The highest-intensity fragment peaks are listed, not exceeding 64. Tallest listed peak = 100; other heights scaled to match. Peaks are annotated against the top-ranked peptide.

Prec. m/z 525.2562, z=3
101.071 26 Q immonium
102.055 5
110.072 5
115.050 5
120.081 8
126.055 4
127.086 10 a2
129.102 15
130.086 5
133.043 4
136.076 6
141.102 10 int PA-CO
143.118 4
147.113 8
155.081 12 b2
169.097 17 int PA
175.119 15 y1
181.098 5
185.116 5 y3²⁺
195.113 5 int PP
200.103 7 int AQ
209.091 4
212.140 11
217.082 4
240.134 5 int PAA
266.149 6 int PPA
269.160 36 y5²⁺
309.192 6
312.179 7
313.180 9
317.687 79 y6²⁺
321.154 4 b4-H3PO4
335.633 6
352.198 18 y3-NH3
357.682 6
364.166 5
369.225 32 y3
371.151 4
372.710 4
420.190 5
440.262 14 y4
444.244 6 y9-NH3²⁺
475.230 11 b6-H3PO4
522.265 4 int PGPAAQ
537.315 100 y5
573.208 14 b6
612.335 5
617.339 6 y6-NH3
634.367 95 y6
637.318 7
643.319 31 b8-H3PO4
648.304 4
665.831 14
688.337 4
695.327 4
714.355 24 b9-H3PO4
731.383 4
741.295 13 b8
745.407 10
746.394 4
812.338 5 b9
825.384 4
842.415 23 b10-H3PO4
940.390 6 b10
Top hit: GPPS[Phospho]PGPAAQPPAPPR
Estimated confidence: 0.95
Modified residues: phosphorylation on S4 | Formula: C67H105N20O22P | Theoretical neutral mass: 1572.7450 Da | Share of listed intensity explained: 76% | Bonds covered: 9 of 15 | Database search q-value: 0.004 | From protein: Selenoprotein N (SELENON, Q9NZV5) | Location: 10-25 | Protein's organism: Homo sapiens | Observed mass: 1572.747 Da

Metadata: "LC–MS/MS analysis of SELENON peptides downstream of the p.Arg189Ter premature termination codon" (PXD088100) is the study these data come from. Material from Homo sapiens was analysed. Sample details: strain: HEK293; material: cultured cells; genotype: expressing wild-type SELENON (FLAG-tagged); treatment: sodium selenite; dose: 1 µM; extract: whole-cell lysate, gel-separated. The digestion used trypsin. The measurements used Q Exactive as the mass spectrometer and HCD for fragmentation.